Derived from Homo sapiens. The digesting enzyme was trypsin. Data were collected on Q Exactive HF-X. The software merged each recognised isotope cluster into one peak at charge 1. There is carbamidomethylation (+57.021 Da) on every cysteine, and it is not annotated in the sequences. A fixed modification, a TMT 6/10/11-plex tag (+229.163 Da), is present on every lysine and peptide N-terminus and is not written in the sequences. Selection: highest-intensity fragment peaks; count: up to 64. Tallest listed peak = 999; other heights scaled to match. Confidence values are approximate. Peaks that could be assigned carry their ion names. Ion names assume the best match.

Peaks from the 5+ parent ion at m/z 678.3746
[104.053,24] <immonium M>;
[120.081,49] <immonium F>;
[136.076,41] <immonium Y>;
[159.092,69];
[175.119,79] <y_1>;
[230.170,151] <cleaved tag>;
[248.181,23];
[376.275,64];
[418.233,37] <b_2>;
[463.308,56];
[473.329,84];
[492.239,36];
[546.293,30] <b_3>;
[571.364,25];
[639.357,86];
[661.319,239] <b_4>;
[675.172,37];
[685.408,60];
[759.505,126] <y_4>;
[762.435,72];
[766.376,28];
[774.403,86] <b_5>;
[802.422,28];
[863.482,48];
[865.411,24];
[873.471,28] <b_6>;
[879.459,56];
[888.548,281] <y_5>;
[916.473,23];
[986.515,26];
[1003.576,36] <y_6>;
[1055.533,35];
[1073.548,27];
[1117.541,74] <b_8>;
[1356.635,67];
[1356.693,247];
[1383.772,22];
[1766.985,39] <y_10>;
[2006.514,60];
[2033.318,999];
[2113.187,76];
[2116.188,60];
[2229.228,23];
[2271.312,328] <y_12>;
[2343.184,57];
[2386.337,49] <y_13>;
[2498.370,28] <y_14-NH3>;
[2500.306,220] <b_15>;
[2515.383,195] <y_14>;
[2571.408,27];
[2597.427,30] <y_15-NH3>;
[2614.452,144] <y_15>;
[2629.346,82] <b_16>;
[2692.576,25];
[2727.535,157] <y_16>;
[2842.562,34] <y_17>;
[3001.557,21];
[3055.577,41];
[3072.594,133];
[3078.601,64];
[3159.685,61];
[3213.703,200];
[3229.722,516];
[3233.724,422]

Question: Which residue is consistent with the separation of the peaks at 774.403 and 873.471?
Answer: The gap equals 99.068 and corresponds to valine (V), which has a residue mass of 99.068.

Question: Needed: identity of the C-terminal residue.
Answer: R (arginine).

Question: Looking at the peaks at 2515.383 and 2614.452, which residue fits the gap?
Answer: The distance between the peaks is 99.069, which fits the residue mass of valine (V), 99.068.

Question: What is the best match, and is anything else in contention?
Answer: GMQDLVEDFKNKYEDEINKR
Estimated probability: 0.99
Other contenders: -